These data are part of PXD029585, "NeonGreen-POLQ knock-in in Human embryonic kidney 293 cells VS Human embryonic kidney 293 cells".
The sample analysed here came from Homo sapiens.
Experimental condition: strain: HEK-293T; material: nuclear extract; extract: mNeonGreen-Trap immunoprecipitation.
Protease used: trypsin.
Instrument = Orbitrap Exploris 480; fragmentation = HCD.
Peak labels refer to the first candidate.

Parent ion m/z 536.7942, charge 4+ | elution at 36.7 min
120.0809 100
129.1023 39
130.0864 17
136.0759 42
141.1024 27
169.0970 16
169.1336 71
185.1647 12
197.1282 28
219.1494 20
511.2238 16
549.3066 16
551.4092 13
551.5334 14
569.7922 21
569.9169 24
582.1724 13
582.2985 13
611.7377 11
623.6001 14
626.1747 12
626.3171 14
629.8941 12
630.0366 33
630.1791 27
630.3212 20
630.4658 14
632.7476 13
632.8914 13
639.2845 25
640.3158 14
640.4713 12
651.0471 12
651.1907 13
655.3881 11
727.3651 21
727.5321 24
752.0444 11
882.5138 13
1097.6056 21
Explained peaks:
mz,ion
511.2238,b5
549.3066,y9^2
639.2845,b6
655.3881,y11^2
882.5138,y7
1097.6056,y9
First choice: SHSAQQPVLVSQTLDIHKR
P(correct): 0.90
Competing matches: n/a
PTMs: none | Elemental formula: C92H154N30O29 | Error: -1.0 ppm | Matched intensity: 12% | Bonds covered: 5 of 18 | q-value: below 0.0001 | From protein: Zinc finger transcription factor Trps1 (TRPS1, Q9UHF7) | Location: 1013-1031